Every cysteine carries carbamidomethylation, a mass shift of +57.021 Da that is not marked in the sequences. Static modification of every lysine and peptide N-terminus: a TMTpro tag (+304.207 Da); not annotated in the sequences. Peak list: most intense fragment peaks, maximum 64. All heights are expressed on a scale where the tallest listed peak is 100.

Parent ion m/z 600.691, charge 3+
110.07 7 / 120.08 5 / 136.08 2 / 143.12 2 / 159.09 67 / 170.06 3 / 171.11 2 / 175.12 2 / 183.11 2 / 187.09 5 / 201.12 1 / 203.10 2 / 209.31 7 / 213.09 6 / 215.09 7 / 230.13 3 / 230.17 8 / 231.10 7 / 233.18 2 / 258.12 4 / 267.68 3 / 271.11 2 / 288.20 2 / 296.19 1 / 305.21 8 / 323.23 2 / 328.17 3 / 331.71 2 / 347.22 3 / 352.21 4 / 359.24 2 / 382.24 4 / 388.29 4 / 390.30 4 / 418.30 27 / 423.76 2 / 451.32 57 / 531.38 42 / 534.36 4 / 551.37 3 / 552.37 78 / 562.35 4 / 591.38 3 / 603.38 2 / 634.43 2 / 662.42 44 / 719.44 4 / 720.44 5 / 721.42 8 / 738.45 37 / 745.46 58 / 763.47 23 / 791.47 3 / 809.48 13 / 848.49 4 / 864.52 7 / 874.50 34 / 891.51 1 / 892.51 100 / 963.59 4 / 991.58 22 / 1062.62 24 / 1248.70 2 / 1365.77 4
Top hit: LLMTEVAWTK
Match confidence: 99%
Modified residues: only the fixed ones
Monoisotopic mass: 1799.0512 Da
Bonds covered: 9 of 9
Protein: Insulin-degrading enzyme (IDE, A0A9F5J2X2)
Organism: Python bivittatus
Observed mass: 1799.051 Da
Stretches of unproven order: none
Annotation: 892.51 = b5+, 552.37 = y2+, 159.09 = imm W, 745.46 = b4-H2O+, 451.32 = y1+, 662.42 = b3+, 531.38 = b2+, 738.45 = y3+, 874.50 = b5-H2O+, 418.30 = b1+, 1062.62 = b7+, 763.47 = b4+, 991.58 = b6+, 809.48 = y4+, 305.21 = whole tag, 721.42 = y3-NH3+, 864.52 = a5+, 231.10 = int TE, 213.09 = int TE-H2O, 720.44 = y3-H2O+, 258.12 = int AW, 390.30 = a1+, 963.59 = a6+, 534.36 = y2-H2O+, 267.68 = y2-H2O++, 791.47 = y4-H2O+, 230.13 = int AW-CO, 1248.70 = b8+, 203.10 = int TE-CO, 634.43 = a3+, 171.11 = int VA, 143.12 = int VA-CO

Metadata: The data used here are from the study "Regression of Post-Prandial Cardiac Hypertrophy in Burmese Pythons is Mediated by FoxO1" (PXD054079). The biological source of the sample is Python bivittatus. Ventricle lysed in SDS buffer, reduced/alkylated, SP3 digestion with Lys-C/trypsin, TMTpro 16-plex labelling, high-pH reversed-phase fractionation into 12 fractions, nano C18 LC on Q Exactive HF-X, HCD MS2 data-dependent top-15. Sample conditions: material: heart ventricle tissue; mixed: pooled feeding timepoints (TMT multiplex). Protease: trypsin. Which instrument? Q Exactive HF-X. Fragments with a clear isotope pattern were recalculated as singly charged ions.